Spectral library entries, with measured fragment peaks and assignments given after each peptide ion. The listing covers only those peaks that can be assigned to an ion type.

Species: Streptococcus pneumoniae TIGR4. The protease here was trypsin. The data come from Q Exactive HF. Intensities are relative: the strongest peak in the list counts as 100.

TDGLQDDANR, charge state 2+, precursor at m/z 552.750
86.097 34 L/I immonium
175.120 33 y1
189.087 29 a2
217.082 45 b2
274.102 100 b3
360.198 29 y3
475.233 32 y4
590.248 59 y5
718.307 59 y6
Confidence in the match: secure, 99%

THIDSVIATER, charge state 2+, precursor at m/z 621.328
86.097 4 L/I immonium
110.071 15 H immonium
175.119 19 y1
211.117 14 a2
221.102 7 b2-H2O
239.113 100 b2
334.188 4 b3-H2O
352.198 21 b3
467.221 5 b4
476.242 5 y4
570.807 7 y10(2+)
589.326 8 y5
688.393 6 y6
775.431 28 y7
890.454 42 y8
1003.548 41 y9
Confidence in the match: secure, 99%

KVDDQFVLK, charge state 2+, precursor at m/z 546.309
84.080 100 K-NH3 immonium
85.085 3 K-NH3 immonium isotope
86.097 20 L/I immonium
120.081 14 F immonium
129.102 98 y1-H2O
147.113 35 y1
200.178 4 a2
210.161 2 b2-H2O
211.146 3 b2-NH3
228.170 4 b2
242.189 4 y2-H2O
260.198 21 y2
343.200 3 b3
391.163 5 int DQF
537.790 3 p-NH3(2+)
569.258 7 b5-NH3
586.281 7 b5
617.365 3 y5-NH3
634.390 5 y5
716.314 4 b6-NH3
733.354 10 b6
749.429 5 y6
832.429 4 b7
864.449 11 y7
963.521 5 y8
Confidence in the match: secure, 99%